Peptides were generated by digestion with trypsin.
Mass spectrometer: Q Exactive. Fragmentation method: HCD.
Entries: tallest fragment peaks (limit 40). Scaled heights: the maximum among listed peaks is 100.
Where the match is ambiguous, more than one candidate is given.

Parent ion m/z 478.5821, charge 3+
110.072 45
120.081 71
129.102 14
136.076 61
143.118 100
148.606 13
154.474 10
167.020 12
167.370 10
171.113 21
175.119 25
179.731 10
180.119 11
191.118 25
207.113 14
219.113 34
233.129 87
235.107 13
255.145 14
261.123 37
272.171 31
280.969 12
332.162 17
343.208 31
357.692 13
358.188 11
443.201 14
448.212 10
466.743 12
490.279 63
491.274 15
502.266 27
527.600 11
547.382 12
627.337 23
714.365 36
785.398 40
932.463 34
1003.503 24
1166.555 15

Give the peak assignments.
143.118 -> a2+ | 233.129 -> int. PY-CO | 120.081 -> immonium F | 490.279 -> y4+ | 136.076 -> immonium Y | 110.072 -> immonium H | 785.398 -> y7+ | 261.123 -> int. PY | 714.365 -> y6+ | 932.463 -> y8+ | 219.113 -> int. AF | 272.171 -> y2+ | 343.208 -> y3+ | 502.266 -> b5+ | 191.118 -> int. AF-CO | 175.119 -> y1+ | 1003.503 -> y9+ | 627.337 -> y5+ | 171.113 -> b2+ | 332.162 -> int. PYA | 1166.555 -> y10+ | 207.113 -> int. YA-CO | 443.201 -> int. FASH | 255.145 -> y2-NH3+ | 235.107 -> int. YA | 357.692 -> y6++ | 466.743 -> y8++

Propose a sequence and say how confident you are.
GLPYAFASHFAPR
Est. probability: 99%

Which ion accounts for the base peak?
The peak at m/z 143.118 is assigned to a2+, which represents the first 2 residues (GL), charge 1+, minus CO.

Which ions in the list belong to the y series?
y1, y2, y3, y4, y5, y6, y7, y8, y9 and y10.

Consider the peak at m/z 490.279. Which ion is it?
Identity of m/z 490.279: y4+ - the last 4 residues (FAPR), charge 1+.